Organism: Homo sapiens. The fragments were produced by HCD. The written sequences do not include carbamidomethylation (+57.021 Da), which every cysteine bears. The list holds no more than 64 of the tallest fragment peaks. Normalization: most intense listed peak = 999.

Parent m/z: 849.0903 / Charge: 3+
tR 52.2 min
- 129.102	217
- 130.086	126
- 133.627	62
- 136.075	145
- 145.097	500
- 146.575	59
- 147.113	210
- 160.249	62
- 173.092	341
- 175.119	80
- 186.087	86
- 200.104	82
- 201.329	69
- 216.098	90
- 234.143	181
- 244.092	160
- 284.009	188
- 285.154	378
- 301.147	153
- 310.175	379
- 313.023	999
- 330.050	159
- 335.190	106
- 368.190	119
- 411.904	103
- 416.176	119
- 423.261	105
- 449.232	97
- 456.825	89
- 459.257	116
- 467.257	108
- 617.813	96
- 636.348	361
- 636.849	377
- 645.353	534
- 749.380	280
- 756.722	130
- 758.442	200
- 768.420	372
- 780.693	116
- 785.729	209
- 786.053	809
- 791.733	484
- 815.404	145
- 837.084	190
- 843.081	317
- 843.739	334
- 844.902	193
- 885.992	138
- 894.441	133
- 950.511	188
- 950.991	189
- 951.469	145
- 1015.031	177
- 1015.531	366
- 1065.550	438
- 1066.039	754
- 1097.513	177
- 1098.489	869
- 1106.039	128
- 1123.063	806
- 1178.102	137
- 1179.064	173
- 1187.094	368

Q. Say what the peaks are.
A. y1-H2O (129.102), y1-NH3 (130.086), a2 (145.097), y1 (147.113), b2 (173.092), y2 (234.143), b3 (301.147), y3 (335.190), b4 (416.176), y4 (449.232), y11++ (636.348), y11++ M+1 (636.849), y6 (645.353), y7 (758.442), y20+++ (791.733), y21+++ (815.404), precursor-H2O+++ (843.081), y15++ (885.992), y16++ (950.511), y17++ (1015.031), y17++ M+1 (1015.531), y18++ (1065.550), b19-NH3++ (1097.513), b19++ (1106.039), y19++ (1123.063), y20-H2O++ (1178.102), y20++ (1187.094)

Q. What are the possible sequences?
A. TAQDTEELEKEIREDLPVNTSK (prob. 99%)